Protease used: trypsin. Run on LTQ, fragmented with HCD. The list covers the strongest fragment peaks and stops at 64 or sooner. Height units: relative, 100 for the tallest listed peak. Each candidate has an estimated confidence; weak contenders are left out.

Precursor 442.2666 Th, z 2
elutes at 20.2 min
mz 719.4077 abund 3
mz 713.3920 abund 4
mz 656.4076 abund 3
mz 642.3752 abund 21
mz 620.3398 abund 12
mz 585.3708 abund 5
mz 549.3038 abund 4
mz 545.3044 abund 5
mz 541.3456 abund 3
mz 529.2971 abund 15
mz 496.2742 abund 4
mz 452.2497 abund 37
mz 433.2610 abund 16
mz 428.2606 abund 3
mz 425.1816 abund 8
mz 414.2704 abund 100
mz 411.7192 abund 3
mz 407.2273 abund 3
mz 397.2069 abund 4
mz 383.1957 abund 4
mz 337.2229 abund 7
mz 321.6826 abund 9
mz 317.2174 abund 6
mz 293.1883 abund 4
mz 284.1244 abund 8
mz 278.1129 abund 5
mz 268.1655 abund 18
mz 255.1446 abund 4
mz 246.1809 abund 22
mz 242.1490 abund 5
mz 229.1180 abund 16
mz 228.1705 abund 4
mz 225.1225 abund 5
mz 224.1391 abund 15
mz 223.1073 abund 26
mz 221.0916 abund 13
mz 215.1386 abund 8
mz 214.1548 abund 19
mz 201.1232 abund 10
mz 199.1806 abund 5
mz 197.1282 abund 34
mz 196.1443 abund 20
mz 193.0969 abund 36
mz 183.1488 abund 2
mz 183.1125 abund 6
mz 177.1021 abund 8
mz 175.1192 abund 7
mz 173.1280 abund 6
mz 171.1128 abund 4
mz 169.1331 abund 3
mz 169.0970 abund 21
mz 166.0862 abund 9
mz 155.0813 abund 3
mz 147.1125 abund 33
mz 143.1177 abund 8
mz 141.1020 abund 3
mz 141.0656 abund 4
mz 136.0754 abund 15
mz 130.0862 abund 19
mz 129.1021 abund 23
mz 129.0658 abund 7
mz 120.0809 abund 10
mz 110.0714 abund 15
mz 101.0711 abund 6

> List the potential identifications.
1. QLLDPAVK (confidence 99%)

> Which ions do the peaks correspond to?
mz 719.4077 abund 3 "b7-18"
mz 713.3920 abund 4 "unassigned"
mz 656.4076 abund 3 "unassigned"
mz 642.3752 abund 21 "y6"
mz 620.3398 abund 12 "b6-18"
mz 585.3708 abund 5 "unassigned"
mz 549.3038 abund 4 "b5-18"
mz 545.3044 abund 5 "unassigned"
mz 541.3456 abund 3 "unassigned"
mz 529.2971 abund 15 "y5"
mz 496.2742 abund 4 "unassigned"
mz 452.2497 abund 37 "b4-18"
mz 433.2610 abund 16 "precursor-18^2"
mz 428.2606 abund 3 "unassigned"
mz 425.1816 abund 8 "unassigned"
mz 414.2704 abund 100 "y4"
mz 411.7192 abund 3 "unassigned"
mz 407.2273 abund 3 "unassigned"
mz 397.2069 abund 4 "internal LDPA"
mz 383.1957 abund 4 "unassigned"
mz 337.2229 abund 7 "b3-18"
mz 321.6826 abund 9 "unassigned"
mz 317.2174 abund 6 "y3"
mz 293.1883 abund 4 "unassigned"
mz 284.1244 abund 8 "internal DPA"
mz 278.1129 abund 5 "unassigned"
mz 268.1655 abund 18 "internal PAV"
mz 255.1446 abund 4 "unassigned"
mz 246.1809 abund 22 "y2"
mz 242.1490 abund 5 "b2"
mz 229.1180 abund 16 "internal LD"
mz 228.1705 abund 4 "y2-18"
mz 225.1225 abund 5 "b2-17"
mz 224.1391 abund 15 "b2-18"
mz 223.1073 abund 26 "unassigned"
mz 221.0916 abund 13 "unassigned"
mz 215.1386 abund 8 "unassigned"
mz 214.1548 abund 19 "a2"
mz 201.1232 abund 10 "internal LD-28"
mz 199.1806 abund 5 "unassigned"
mz 197.1282 abund 34 "unassigned"
mz 196.1443 abund 20 "unassigned"
mz 193.0969 abund 36 "unassigned"
mz 183.1488 abund 2 "unassigned"
mz 183.1125 abund 6 "unassigned"
mz 177.1021 abund 8 "unassigned"
mz 175.1192 abund 7 "unassigned"
mz 173.1280 abund 6 "unassigned"
mz 171.1128 abund 4 "internal AV"
mz 169.1331 abund 3 "unassigned"
mz 169.0970 abund 21 "internal PA"
mz 166.0862 abund 9 "unassigned"
mz 155.0813 abund 3 "unassigned"
mz 147.1125 abund 33 "y1"
mz 143.1177 abund 8 "internal AV-28"
mz 141.1020 abund 3 "internal PA-28"
mz 141.0656 abund 4 "unassigned"
mz 136.0754 abund 15 "unassigned"
mz 130.0862 abund 19 "y1-17"
mz 129.1021 abund 23 "y1-18"
mz 129.0658 abund 7 "unassigned"
mz 120.0809 abund 10 "unassigned"
mz 110.0714 abund 15 "unassigned"
mz 101.0711 abund 6 "a1"

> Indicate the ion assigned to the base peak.
The ion y4 accounts for m/z 414.2704: the last 4 residues (PAVK), charge 1+.